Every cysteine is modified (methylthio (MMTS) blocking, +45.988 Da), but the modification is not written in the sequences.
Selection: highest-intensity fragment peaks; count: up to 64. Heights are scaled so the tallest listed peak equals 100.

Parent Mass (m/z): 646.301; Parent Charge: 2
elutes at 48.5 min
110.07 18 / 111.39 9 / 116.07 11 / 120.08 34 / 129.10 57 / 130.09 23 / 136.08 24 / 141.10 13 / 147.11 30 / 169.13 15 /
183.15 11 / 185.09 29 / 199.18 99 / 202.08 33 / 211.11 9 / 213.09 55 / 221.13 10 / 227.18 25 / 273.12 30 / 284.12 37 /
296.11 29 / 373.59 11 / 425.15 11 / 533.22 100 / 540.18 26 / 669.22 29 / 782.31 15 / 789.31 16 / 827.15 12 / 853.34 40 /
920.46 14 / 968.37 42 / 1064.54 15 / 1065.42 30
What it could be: {"LLPDALEN(deam)ECK": "99%"}
Modifications: deamidation on N8; Explained intensity: 70%; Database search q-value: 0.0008; From protein: Chemosensory protein 4 (CSP4, A0A7T3R153); Taxon: Diaphorina citri; Measured neutral mass: 1290.587 Da; Order not fixed by the main ion series: none
Peak annotations: 129.10 y1-H2O | 130.09 y1-NH3 | 147.11 y1 | 185.09 PD-CO internal | 199.18 a2 | 213.09 PD internal | 227.18 b2 | 284.12 PDA internal | 296.11 y2 | 425.15 y3 | 533.22 y9++ | 540.18 y4 | 669.22 y5 | 782.31 y6 | 853.34 y7 | 968.37 y8 | 1065.42 y9

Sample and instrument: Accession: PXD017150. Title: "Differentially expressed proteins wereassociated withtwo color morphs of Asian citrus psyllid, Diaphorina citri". The sample was sourced from Diaphorina citri. Proteolysis was carried out with trypsin. The spectra were recorded on Q Exactive.